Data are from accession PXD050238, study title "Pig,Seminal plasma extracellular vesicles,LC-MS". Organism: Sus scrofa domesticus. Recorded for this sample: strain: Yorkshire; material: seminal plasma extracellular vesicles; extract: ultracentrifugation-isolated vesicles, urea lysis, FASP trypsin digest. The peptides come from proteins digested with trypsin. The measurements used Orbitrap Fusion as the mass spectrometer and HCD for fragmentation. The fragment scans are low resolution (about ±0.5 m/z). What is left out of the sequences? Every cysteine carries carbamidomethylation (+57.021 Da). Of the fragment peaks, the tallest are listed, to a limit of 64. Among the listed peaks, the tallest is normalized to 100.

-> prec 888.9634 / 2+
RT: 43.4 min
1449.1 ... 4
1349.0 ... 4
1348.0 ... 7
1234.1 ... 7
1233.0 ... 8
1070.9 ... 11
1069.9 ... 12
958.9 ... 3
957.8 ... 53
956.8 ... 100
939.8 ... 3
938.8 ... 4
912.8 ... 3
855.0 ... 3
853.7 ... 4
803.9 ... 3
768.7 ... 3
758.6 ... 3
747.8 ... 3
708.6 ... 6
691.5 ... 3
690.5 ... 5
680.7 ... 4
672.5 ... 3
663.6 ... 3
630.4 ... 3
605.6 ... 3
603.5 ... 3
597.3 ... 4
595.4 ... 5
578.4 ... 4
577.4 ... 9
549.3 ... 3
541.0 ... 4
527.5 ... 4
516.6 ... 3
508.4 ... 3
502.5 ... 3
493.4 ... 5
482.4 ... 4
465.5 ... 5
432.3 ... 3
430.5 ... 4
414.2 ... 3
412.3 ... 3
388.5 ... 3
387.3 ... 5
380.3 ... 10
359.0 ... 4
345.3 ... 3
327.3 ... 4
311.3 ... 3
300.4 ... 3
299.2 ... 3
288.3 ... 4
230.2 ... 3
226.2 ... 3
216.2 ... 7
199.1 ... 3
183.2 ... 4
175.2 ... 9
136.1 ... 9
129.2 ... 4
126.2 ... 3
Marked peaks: y8 (956.8), y8 M+1 (957.8), y9 (1069.9), y9 M+1 (1070.9), y1 (175.2), immonium Y (136.1), y10 (1233.0), y11 (1348.0), y10 M+1 (1234.1), b6 (708.6), b6-H2O (690.5), y3 (387.3), b4 (430.5), y8-H2O (938.8), y11 M+1 (1349.0), a6 (680.7), y12 (1449.1), b5-H2O (527.5), y2 (288.3), y4 (502.5), y6 (758.6), y5 (630.4), b3-H2O (311.3)
ID: ISQTN(deam)YIPTQQDVLR - 98%
Formula: C77H125N21O27
Mass error: +3.9 ppm
Intensity explained: 64%
Backbone bonds with an ion: 11 of 14
Measured neutral mass: 1775.912 Da
Stretches of unproven order: I1-Q3, P8-T9